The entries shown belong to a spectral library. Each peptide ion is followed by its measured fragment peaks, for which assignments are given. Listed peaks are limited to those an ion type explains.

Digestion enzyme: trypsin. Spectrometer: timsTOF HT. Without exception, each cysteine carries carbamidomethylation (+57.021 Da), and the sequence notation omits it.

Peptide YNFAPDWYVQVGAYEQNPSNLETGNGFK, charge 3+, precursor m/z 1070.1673
mz[425.18] = 19 b3
mz[496.22] = 40 b4
mz[522.27] = 20 y5
mz[582.29] = 36 y11²⁺
mz[582.79] = 44 y11²⁺ iso1
mz[623.32] = 19 y6
mz[639.32] = 27 y12²⁺
mz[752.35] = 19 y7
mz[767.85] = 18 y14²⁺
mz[865.45] = 14 y8
mz[894.38] = 45 b7
mz[1057.45] = 14 b8
mz[1076.52] = 24 y20²⁺
mz[1139.48] = 16 b9-NH3
mz[1149.55] = 13 y21-NH3²⁺
mz[1163.57] = 19 y11
mz[1277.61] = 24 y12
mz[1357.13] = 14 y24²⁺
mz[1383.63] = 15 b11
mz[1383.65] = 10 y25-H2O²⁺
mz[1511.68] = 35 b13
mz[1534.72] = 31 y14
mz[1697.78] = 56 y15
mz[1825.84] = 100 y17
mz[1924.90] = 39 y18
mz[2045.91] = 85 b17
mz[2052.98] = 58 y19
mz[2230.01] = 13 b19
mz[2315.12] = 22 y21
Estimated confidence: very strong

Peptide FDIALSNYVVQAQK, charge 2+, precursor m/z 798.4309
mz[263.10] = 18 b2
mz[447.22] = 71 b4
mz[457.25] = 18 y4-NH3
mz[474.27] = 19 y4
mz[532.31] = 54 a5
mz[560.31] = 46 b5
mz[573.33] = 52 y5
mz[667.38] = 18 y12²⁺
mz[672.41] = 30 y6
mz[835.47] = 33 y7
mz[949.51] = 21 y8
mz[1036.55] = 74 y9
mz[1149.63] = 28 y10
mz[1220.66] = 16 y11
mz[1221.67] = 17 y11 iso1
mz[1595.84] = 100 parent
Estimated confidence: very strong